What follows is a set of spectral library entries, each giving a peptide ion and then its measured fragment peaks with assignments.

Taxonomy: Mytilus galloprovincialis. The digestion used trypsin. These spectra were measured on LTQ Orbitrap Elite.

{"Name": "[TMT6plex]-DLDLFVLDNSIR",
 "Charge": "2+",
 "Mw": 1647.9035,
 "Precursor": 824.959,
 "mass_to_charge": [116.0703, 120.0808, 131.9403, 133.8027, 136.0759, 139.8542, 158.0925, 173.1284, 175.1191, 175.1568, 188.1603, 201.1236, 202.0822, 229.1184, 230.1707, 251.2480, 253.2422, 257.2551, 259.2623, 259.7162, 261.1611, 261.2686, 261.5892, 271.1766, 273.2124, 288.2036, 300.1706, 317.1093, 325.7656, 345.1974, 358.2072, 375.2348, 376.1875, 430.1936, 430.2871, 432.2861, 443.5343, 449.6370, 458.2823, 472.2514, 472.7299, 475.2590, 483.6542, 489.2791, 501.3233, 508.3193, 525.3339, 529.2627, 530.2772, 531.7571, 572.3038, 573.3087, 587.2799, 591.3724, 604.3029, 645.1289, 658.3964, 658.7962, 676.3353, 679.9500, 686.3936, 688.3631, 716.3555, 717.3911, 723.7586, 737.3078, 775.1533, 787.5404, 799.6458, 805.4634, 816.4542, 822.7202, 833.4615, 837.5944, 847.3975, 877.8502, 888.0970, 905.5292, 932.5309, 950.2960, 963.2250, 963.5297, 1045.6147, 1058.8337, 1076.6125, 1096.7224, 1155.2012, 1160.6440, 1191.6355, 1304.7249, 1322.5222, 1419.7397, 1473.7609, 1475.7552, 1490.7925, 1491.7861, 1493.7936, 1495.7793, 1557.8318, 1648.8861],
 "intensity": [2, 12, 2, 2, 2, 2, 3, 3, 20, 2, 4, 4, 3, 5, 12, 34, 33, 31, 3, 2, 2, 49, 2, 3, 6, 5, 2, 3, 2, 30, 2, 4, 4, 2, 5, 2, 2, 2, 6, 9, 2, 2, 2, 53, 3, 3, 2, 2, 2, 2, 3, 64, 4, 2, 4, 2, 4, 2, 3, 2, 45, 2, 3, 2, 2, 3, 2, 2, 2, 14, 10, 2, 61, 2, 7, 2, 2, 2, 35, 3, 2, 11, 4, 3, 53, 4, 3, 22, 17, 37, 3, 13, 12, 10, 15, 100, 13, 9, 4, 9],
 "annotation": ["", "imm. F", "", "", "", "", "y1-17", "int. SI-28", "y1", "", "", "int. SI", "int. NS", "int. LD", "intact tag", "", "", "", "", "", "int. LF", "", "", "y2-17", "", "y2", "", "int. DNS", "", "b1", "y3-17", "y3", "int. DLF", "int. LDNS", "a2", "", "", "", "b2", "y4-17", "", "int. DLFV", "", "y4", "", "", "", "", "", "", "", "b3", "y5-17", "", "y5", "", "a4", "", "", "", "b4", "", "", "y6", "", "", "", "", "", "a5", "y7", "", "b5", "", "", "", "", "", "b6", "", "", "y8", "b7", "", "y9", "", "", "b8", "y10", "y11", "", "", "", "", "", "", "", "", "", ""]}
Certainty: 99%